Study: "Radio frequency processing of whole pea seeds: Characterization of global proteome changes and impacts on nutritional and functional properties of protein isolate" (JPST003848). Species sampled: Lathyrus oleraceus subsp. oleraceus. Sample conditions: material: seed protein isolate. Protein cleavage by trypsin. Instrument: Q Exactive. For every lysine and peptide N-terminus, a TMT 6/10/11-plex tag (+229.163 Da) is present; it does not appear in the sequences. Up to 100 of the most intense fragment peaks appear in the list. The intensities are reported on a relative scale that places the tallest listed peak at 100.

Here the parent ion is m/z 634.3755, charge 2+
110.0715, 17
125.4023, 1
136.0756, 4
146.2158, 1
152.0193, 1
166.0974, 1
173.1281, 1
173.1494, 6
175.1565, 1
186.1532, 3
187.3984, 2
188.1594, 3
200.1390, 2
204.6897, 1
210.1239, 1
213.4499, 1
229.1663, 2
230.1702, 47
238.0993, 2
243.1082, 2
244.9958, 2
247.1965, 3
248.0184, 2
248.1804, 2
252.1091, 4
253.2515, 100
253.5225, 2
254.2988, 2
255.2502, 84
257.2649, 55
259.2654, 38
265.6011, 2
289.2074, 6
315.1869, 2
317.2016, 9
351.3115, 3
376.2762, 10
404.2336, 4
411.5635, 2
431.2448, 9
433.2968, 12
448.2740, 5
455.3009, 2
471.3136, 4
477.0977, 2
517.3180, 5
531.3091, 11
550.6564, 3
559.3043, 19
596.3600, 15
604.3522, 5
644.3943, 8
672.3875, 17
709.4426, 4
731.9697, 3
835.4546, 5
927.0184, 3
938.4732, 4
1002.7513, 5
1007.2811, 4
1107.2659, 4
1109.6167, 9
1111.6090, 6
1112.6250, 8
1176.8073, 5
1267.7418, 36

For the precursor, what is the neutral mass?
1266.736 Da, which is the difference m/z − 1.00728 multiplied by 2.

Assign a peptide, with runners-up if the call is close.
SNQLYGK
How sure: 0.99

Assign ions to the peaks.
376.28 = y1, 433.30 = y2, 596.36 = y3, 709.44 = y4, 317.20 = b1, 431.24 = b2, 559.30 = b3, 672.39 = b4, 835.45 = b5, 289.21 = a1, 531.31 = a3, 644.39 = a4, 1267.74 = prec, 136.08 = immonium Y, 230.17 = intact tag

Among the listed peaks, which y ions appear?
y1, y2, y3 and y4.

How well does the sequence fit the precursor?
m/z calculated: 634.3742. Resulting error: +2.1 ppm.

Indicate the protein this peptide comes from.
Fe2OG dioxygenase domain-containing protein (KIW84_072556, A0A9D4VLA9, Pisum sativum), residues 352 to 358.

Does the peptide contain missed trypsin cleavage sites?
None were missed.